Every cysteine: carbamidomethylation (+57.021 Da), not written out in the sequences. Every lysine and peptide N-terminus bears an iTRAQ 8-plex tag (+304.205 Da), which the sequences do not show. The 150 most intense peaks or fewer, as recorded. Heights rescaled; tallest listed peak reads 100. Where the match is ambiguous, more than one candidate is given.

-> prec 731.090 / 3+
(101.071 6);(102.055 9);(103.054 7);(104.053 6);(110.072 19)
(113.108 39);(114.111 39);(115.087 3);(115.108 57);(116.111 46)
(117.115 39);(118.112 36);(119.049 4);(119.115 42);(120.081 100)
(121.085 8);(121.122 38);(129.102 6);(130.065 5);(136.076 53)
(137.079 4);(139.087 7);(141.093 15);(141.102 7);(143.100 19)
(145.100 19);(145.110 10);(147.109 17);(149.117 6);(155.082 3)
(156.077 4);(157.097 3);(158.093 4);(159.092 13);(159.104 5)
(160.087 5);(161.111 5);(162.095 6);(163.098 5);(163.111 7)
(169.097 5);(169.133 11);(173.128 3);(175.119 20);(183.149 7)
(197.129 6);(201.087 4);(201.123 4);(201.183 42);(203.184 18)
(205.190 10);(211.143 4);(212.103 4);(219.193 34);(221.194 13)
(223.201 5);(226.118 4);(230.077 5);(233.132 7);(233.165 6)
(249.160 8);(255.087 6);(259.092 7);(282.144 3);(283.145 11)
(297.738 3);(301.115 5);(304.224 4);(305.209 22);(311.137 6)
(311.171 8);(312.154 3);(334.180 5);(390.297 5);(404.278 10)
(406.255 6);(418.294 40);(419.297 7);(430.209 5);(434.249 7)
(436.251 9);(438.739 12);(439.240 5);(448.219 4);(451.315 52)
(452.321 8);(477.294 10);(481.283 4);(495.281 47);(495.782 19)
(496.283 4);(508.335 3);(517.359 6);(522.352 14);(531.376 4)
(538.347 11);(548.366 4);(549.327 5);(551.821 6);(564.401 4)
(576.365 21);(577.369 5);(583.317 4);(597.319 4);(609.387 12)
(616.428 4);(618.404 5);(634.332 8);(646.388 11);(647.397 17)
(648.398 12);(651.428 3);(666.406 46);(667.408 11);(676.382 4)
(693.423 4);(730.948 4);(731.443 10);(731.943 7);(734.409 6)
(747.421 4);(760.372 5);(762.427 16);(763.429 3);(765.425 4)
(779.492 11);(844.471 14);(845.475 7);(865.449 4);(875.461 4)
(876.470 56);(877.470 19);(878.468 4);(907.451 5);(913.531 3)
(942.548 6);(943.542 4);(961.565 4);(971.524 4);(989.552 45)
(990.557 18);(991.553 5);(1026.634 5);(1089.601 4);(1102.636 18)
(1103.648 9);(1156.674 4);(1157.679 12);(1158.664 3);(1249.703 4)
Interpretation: TAVADNLLFYLGSAK (prob. 99%)
PTMs: only the fixed ones
Chemical formula: C87[13C]14H163N23[15N]2O28
Calculated mass: 2190.2510 Da
Explained intensity: 46%
Backbone bonds with an ion: 14 of 14
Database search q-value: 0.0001
Species: Homo sapiens
Fragment assignments: 451.32 = y1, 522.35 = y2, 609.39 = y3, 666.41 = y4, 779.49 = y5, 942.55 = y6, 406.26 = b1, 477.29 = b2, 576.37 = b3, 647.40 = b4, 762.43 = b5, 876.47 = b6, 989.55 = b7, 1102.64 = b8, 1249.70 = b9, 648.40 = y4-H2O, 548.37 = a3, 301.12 = ADN internal, 136.08 = Y immonium, 305.21 = intact tag, 113.11 = tag reporter, 114.11 = tag reporter, 115.11 = tag reporter, 116.11 = tag reporter, 117.12 = tag reporter, 118.11 = tag reporter, 119.12 = tag reporter, 121.12 = tag reporter, 137.08 = Y immonium 13C, 452.32 = y1 13C, 577.37 = b3 13C, 667.41 = y4 13C, 763.43 = b5 13C, 877.47 = b6 13C, 878.47 = b6 13C2, 990.56 = b7 13C, 991.55 = b7 13C2, 1103.65 = b8 13C

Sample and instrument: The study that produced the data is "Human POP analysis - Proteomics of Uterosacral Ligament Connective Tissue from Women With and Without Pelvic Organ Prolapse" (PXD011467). Taxon: Homo sapiens. Tissue ground in liquid nitrogen, extracted in SDS/DTT/Tris buffer at 95 °C with sonication, tryptic digestion, iTRAQ labelling, LC-MS/MS on a Q Exactive. Recorded for this sample: material: uterosacral ligament connective tissue. Digestion protease: trypsin. Acquired on Q Exactive.